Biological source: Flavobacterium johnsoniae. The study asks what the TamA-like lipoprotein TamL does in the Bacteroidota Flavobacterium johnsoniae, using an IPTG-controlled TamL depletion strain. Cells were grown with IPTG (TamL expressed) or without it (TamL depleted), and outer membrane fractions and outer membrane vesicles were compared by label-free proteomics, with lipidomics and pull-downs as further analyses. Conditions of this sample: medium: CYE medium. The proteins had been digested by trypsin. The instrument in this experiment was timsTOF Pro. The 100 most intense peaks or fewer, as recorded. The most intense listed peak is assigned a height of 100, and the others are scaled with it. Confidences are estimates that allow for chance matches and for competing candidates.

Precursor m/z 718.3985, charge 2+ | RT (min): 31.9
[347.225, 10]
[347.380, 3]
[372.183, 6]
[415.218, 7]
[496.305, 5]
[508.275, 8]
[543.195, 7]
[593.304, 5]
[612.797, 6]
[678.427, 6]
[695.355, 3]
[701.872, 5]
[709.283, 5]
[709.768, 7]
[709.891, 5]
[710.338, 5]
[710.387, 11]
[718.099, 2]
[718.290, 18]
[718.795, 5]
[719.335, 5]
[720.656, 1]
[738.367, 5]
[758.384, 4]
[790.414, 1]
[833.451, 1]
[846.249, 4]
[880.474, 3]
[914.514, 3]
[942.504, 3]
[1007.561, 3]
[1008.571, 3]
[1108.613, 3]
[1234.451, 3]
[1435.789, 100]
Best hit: KAQTTNNAIFTVK
Confidence in the match: 99%
Other contenders: -
Modifications: none; Backbone bonds with an ion: 6 of 12; Taxon: Flavobacterium johnsoniae; Neutral mass: 1434.782 Da; Residues whose order the peaks leave open: K1-Q3, T5-N7, T11-K13
Explained peaks: 347.23 y3+ | 415.22 b8++ | 678.43 y6+ | 709.89 precursor-NH3++ | 758.38 b7+ | 914.51 a9+ | 942.50 b9+ | 1007.56 y9+ | 1008.57 y9+ isotope | 1108.61 y10+